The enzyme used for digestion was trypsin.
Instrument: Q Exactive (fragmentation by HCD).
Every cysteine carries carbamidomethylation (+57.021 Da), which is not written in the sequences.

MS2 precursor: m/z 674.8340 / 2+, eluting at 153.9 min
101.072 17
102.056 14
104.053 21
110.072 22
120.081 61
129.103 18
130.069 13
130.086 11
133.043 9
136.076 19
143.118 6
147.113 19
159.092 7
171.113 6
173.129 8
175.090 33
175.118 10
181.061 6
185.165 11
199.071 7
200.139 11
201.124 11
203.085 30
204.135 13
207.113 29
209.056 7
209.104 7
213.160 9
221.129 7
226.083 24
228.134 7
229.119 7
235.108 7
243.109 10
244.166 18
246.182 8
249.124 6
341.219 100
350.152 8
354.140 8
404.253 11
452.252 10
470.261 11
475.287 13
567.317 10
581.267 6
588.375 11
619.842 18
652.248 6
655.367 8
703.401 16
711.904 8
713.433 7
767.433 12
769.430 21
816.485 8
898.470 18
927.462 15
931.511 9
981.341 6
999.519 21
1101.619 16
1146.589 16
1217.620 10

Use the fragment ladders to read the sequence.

The precursor sits at m/z 674.8340 with charge 2+, so the neutral mass is 1347.653 Da.

y-ion series, C-terminus onward, starting at 19.018 (water plus a proton):
y1 147.113: +128.095 = K
y2 244.166: +97.053 = P
y3 341.219: +97.053 = P
y4 470.261: +129.042 = E
y6 769.430: +299.169 = a gap that may be L/I + W (this step gives no order)
y7 898.470: +129.040 = E
y8 999.519: +101.049 = T
y9 1146.589: +147.070 = F
y10 1217.620: +71.031 = A
Step from the final y ion to the whole peptide (MH+): 131.04 = M

Here is the b series, read from the N-terminus and starting from a proton (1.007):
b2 203.085: +202.078 = a gap that may be A + M, or D + S, or T + T (this step gives no order)
b3 350.152: +147.067 = F

From these steps alone: MAFTE[gap 299.169]EPPK.

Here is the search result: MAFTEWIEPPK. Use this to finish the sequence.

299.169 = WI (calculated 299.163)
Peptide mass: 1347.653 Da (calculated).

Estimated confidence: 0.99
Annotation:
147.11,y1
244.17,y2
341.22,y3
470.26,y4
769.43,y6
898.47,y7
999.52,y8
1146.59,y9
1217.62,y10
203.09,b2
350.15,b3
129.10,y1-H2O
130.09,y1-NH3
452.25,y4-H2O
175.09,a2
221.13,internal-FT-CO
249.12,internal-FT
102.06,immonium E
104.05,immonium M
120.08,immonium F
159.09,immonium W